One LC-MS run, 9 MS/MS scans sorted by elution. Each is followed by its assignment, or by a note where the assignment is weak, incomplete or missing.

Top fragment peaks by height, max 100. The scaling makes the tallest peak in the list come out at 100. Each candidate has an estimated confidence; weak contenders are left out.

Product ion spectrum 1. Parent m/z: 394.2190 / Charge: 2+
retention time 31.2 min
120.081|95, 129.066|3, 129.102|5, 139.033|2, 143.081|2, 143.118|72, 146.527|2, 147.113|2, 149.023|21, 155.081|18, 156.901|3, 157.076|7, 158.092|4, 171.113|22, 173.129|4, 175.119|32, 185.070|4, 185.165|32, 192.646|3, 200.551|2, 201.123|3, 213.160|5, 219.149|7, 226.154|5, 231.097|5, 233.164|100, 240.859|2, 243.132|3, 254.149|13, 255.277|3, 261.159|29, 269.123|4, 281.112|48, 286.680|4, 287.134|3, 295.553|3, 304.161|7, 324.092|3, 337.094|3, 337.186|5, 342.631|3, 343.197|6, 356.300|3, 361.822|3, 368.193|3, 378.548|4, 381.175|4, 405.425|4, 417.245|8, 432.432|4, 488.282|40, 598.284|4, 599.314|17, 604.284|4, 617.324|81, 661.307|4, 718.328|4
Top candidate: GLEALER [high]
Assignments: 143.118 is a2, 158.092 is y1-17, 171.113 is b2, 175.119 is y1, 287.134 is y2-17, 304.161 is y2, 417.245 is y3, 488.282 is y4, 599.314 is y5-18, 617.324 is y5

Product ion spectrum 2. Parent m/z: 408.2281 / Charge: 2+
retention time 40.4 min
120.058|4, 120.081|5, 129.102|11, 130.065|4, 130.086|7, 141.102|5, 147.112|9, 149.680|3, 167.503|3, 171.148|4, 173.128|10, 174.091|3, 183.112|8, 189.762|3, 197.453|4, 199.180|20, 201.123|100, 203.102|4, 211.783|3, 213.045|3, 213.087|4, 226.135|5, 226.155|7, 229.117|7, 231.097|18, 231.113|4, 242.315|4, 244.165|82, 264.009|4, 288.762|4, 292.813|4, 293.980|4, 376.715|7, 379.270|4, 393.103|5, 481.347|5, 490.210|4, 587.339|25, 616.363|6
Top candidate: DLTEIPK [very low]
Assignments: 129.102 is y1-18, 130.086 is y1-17, 147.112 is y1, 201.123 is a2, 203.102 is int(TE-28), 213.087 is int(TE-18), 226.155 is y2-18, 229.117 is b2, 231.097 is int(TE), 244.165 is y2, 587.339 is y5

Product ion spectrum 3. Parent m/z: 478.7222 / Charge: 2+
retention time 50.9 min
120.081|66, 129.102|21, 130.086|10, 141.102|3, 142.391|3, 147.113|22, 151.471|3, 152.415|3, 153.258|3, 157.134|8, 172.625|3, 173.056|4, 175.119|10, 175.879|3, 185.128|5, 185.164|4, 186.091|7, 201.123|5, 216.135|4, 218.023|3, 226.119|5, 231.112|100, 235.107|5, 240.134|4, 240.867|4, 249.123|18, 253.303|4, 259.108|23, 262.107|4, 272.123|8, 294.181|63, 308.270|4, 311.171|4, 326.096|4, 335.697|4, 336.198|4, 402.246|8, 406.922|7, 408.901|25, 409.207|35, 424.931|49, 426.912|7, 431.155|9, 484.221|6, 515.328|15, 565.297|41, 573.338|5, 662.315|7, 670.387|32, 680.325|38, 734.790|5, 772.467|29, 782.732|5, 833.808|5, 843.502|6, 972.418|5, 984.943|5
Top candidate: EFDGVDFK [high]
Assignments: 120.081 is Imm-F, 129.102 is y1-18, 130.086 is y1-17, 147.113 is y1, 173.056 is int(DG), 249.123 is a2, 259.108 is b2-18, 272.123 is int(DGV), 294.181 is y2, 409.207 is y3, 431.155 is b4-18, 565.297 is y5, 662.315 is y6-18, 680.325 is y6

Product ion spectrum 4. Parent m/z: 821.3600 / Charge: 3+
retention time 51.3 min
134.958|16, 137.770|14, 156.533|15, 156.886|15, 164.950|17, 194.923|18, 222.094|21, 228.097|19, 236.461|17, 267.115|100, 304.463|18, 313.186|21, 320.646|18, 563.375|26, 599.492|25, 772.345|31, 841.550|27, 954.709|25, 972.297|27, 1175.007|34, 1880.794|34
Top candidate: none found

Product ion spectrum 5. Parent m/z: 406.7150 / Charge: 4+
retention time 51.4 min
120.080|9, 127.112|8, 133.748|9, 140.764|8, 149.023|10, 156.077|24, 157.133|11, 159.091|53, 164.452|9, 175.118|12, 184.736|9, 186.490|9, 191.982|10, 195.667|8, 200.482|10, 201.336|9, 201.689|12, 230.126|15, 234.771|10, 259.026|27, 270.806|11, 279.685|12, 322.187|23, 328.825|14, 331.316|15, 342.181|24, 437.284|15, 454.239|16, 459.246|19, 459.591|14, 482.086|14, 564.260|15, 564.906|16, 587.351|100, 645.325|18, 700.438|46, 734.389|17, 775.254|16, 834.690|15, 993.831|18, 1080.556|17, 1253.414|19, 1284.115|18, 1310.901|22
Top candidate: LATVHTGADLWHFR [moderate]
Assignments: 120.080 is Imm-F, 157.133 is a2, 159.091 is Imm-W, 175.118 is y1, 230.126 is y3(2+), 322.187 is y2, 459.246 is y3, 645.325 is y4

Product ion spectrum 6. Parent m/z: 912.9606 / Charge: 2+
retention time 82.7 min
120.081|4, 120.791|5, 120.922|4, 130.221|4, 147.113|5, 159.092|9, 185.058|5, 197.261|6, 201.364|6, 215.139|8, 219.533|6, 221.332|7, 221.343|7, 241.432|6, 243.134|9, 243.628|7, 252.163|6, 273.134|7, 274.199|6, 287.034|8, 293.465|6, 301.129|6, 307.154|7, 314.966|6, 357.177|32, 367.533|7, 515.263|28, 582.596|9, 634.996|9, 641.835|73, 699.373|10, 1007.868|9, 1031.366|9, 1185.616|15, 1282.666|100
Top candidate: LENWPPENIDELSIR [high]
Assignments: 159.092 is Imm-W, 215.139 is a2, 243.134 is b2, 273.134 is int(NW-28), 301.129 is int(NW), 357.177 is b3, 641.835 is y11(2+), 1185.616 is y10, 1282.666 is y11

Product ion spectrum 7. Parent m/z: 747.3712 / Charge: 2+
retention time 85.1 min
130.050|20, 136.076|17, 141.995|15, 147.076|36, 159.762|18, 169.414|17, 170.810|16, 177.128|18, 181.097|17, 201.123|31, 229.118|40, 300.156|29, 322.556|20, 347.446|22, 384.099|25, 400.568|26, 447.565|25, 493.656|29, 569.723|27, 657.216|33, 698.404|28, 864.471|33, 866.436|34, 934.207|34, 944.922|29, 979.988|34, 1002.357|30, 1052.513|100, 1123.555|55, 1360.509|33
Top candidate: DIAAAWNTFETVR [high]
Assignments: 201.123 is a2, 229.118 is b2, 300.156 is b3, 866.436 is y7, 1052.513 is y8, 1123.555 is y9

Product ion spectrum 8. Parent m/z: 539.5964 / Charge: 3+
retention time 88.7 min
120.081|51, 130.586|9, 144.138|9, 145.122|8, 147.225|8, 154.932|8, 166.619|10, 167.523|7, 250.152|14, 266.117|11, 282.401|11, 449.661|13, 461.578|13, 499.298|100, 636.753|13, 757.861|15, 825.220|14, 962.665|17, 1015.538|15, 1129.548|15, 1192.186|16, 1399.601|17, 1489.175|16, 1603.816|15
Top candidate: DPWADAVESFPVGAR [low]
Assignments: 120.081 is Imm-F, 250.152 is y5(2+), 499.298 is y5, 1015.538 is y10-17, 1129.548 is y11-18

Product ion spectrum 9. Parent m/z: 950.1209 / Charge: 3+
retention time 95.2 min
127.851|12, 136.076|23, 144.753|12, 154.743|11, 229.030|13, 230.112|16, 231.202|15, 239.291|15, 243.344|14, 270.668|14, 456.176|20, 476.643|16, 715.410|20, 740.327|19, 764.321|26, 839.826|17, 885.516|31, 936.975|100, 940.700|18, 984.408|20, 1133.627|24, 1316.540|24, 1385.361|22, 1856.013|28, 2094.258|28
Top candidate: YYEMLEFPPDSSGQATFGLALNLER [low]
Assignments: 136.076 is Imm-Y, 456.176 is b3, 715.410 is y6, 885.516 is y8, 936.975 is y18(2+), 1133.627 is y10

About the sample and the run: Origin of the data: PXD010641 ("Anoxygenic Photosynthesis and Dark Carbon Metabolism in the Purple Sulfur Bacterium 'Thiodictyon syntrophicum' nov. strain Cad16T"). Material from Candidatus Thiodictyon syntrophicum str. Cad16 was analysed. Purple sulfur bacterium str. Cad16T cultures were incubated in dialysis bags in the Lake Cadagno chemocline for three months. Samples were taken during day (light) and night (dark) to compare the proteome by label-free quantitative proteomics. Sample details: strain: Cad16T; genome: GCA_002813775.1; material: cells from in situ dialysis bag culture; medium: autotrophic Pfennig's medium II; setting: Lake Cadagno chemocline, in situ. The protease used was trypsin. MS instrument: Q Exactive | fragmentation: HCD.